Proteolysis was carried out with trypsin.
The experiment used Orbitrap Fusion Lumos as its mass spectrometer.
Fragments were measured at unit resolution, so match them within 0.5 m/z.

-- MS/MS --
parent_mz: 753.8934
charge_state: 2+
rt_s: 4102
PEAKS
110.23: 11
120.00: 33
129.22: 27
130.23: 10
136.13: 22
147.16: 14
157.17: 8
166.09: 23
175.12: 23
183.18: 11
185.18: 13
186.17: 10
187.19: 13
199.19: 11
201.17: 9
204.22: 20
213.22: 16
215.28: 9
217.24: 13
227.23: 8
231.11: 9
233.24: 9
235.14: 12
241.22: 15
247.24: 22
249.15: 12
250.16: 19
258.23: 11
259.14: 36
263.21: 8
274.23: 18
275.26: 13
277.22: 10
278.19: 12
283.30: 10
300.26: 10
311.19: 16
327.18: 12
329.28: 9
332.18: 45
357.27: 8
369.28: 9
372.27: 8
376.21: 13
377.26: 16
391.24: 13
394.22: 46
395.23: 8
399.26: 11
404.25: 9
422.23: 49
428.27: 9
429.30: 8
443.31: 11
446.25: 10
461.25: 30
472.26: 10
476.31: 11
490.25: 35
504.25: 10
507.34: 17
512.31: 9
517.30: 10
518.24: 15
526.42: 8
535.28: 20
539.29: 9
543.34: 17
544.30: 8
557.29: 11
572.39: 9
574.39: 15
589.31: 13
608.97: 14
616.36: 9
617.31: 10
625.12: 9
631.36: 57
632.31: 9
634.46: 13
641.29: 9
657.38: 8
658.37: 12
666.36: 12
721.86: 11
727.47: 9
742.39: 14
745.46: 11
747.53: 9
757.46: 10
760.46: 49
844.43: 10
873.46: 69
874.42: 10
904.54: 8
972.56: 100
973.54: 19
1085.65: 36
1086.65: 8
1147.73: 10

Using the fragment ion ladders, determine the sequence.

Neutral precursor mass: 1505.772 Da, from m/z 753.8934 at charge 2+.

Series: y; read from: C-terminus; start: water plus a proton (19.018):
y1 147.16: +128.14 = K/Q
y2 204.22: +57.06 = G
y? 332.18: +127.96 = a gap that may be K/Q, or A + G (this step gives no order)
y? 461.25: +129.07 = E
y? 574.39: +113.14 = L/I
y? 631.36: +56.97 = G
y? 760.46: +129.10 = E
y? 873.46: +113.00 = L/I
y? 972.56: +99.10 = V
y? 1085.65: +113.09 = L/I
Beyond the last y ion, up to the whole peptide (MH+): 421.13 = a gap, left open

Start at 1.007 (a proton) and follow the b series from the N-terminus:
b? 259.14: +258.13 = a gap consistent with E + E
b? 422.23: +163.09 = Y
b? 535.28: +113.05 = L/I
b? 634.46: +99.18 = V
b? 747.53: +113.07 = L/I

Reading, N- to C-terminus: [gap 258.13]YLVLEGLE[gap 127.96]G(K/Q) (unresolved stretches are given as masses). L stands for leucine or isoleucine, which have the same mass.

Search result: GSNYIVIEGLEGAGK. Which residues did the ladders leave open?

- GSN: calculated 258.096, observed 258.13
- GA: calculated 128.059, observed 127.96
Calculated mass 1505.773 Da; observed 1505.772 Da.

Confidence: high
Ion assignments:
136.13  immonium Y
147.16  y1
204.22  y2
231.11  a3
259.14  b3
332.18  y4
394.22  a4
404.25  b4-18
422.23  b4
461.25  y5
517.30  b5-18
518.24  b5-17
535.28  b5
543.34  y11^2
557.29  y6-17
574.39  y6
616.36  b6-18
617.31  b6-17
625.12  y12^2
631.36  y7
632.31  y7 M+1
634.46  b6
742.39  y8-18
747.53  b7
760.46  y8
873.46  y9
874.42  y9 M+1
972.56  y10
973.54  y10 M+1
1085.65  y11
1086.65  y11 M+1